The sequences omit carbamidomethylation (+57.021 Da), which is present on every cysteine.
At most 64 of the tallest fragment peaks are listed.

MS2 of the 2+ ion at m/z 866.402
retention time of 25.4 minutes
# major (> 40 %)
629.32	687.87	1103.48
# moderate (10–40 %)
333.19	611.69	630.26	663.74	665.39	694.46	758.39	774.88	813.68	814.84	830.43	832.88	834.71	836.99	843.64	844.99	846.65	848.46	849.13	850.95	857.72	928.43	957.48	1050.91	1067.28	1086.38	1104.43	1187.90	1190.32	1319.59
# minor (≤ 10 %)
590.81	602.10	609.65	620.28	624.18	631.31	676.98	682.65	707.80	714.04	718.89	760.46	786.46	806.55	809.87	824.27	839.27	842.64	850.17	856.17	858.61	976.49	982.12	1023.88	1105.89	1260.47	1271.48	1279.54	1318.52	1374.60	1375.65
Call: NNEALDM(ox)GLEPAQASR
P(correct): 99%
Intensity explained: 43%; Bond coverage: 7 of 15; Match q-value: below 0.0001; Precursor neutral mass: 1730.789 Da
Fragment matches: 333.19 is y3; 629.32 is y6; 630.26 is y6+i; 687.87 is y13^2; 758.39 is y7; 786.46 is b7-18; 809.87 is y15^2; 857.72 is p-18^2; 928.43 is y9; 957.48 is b9-17; 1086.38 is b10-17; 1103.48 is b10; 1104.43 is b10+i; 1271.48 is b12; 1374.60 is y13

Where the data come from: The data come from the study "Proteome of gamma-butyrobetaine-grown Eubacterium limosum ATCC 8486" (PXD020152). Sample: Eubacterium limosum. Sample conditions: strain: ATCC 8486; genome: CP019962.1; material: cells; treatment: gamma-butyrobetaine as growth substrate; dose: 50 mM; medium: defined anaerobic low salt medium. Proteins were digested with trypsin. The instrument was Orbitrap Fusion. The fragment scans are low resolution (about ±0.5 m/z).